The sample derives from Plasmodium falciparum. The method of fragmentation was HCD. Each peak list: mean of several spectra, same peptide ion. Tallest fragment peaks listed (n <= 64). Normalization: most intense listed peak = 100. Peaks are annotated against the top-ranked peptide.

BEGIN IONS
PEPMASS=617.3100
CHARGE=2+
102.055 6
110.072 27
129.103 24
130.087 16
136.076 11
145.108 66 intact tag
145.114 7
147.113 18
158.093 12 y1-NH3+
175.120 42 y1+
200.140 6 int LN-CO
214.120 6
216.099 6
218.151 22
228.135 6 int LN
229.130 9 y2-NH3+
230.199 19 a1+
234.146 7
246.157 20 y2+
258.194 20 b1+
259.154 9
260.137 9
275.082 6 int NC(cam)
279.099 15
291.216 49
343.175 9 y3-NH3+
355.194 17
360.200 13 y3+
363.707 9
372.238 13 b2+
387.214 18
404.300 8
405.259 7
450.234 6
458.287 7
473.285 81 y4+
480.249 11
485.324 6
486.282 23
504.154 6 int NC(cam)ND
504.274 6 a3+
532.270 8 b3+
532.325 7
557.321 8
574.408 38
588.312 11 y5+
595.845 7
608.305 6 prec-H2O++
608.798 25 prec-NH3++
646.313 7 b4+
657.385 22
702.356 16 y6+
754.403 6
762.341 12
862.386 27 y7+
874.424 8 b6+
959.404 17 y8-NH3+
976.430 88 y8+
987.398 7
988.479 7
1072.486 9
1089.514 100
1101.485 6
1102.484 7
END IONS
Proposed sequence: (itraq4)-LNC(cam)NDLNAR
Probability: 99%
Molecular formula: C46[13C]3H84N17[15N]O17S; Theoretical neutral mass: 1232.6054 Da